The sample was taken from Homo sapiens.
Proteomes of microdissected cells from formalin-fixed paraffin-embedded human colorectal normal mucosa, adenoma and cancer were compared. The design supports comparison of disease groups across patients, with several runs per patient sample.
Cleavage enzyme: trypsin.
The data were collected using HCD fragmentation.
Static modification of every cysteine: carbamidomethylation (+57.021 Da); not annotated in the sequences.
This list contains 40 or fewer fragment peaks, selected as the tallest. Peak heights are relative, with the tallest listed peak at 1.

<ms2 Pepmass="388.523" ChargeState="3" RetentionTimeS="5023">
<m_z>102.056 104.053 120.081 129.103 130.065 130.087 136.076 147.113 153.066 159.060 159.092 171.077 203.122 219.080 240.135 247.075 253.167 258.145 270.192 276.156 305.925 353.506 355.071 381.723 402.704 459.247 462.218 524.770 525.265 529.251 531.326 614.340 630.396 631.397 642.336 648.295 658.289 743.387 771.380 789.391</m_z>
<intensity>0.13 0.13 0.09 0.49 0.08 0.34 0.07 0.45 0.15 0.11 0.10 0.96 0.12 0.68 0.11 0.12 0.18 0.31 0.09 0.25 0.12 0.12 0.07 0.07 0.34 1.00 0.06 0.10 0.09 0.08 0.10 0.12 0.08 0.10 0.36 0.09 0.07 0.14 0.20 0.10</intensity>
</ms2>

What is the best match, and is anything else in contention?
DMIRWGEEK
Match confidence: very high
Not ruled out: nothing close

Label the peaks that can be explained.
102.056 -> imm. E, 104.053 -> imm. M, 129.103 -> y1-H2O, 130.087 -> y1-NH3, 147.113 -> y1, 159.092 -> imm. W, 219.080 -> a2, 247.075 -> b2, 258.145 -> y2-H2O, 270.192 -> int. IR, 276.156 -> y2, 402.704 -> y6 2+, 459.247 -> y7 2+, 462.218 -> y4, 524.770 -> y8 2+, 529.251 -> int. RWGE, 648.295 -> y5

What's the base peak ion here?
The peak at m/z 459.247 belongs to y7 2+, i.e. the last 7 residues (IRWGEEK), charge 2+.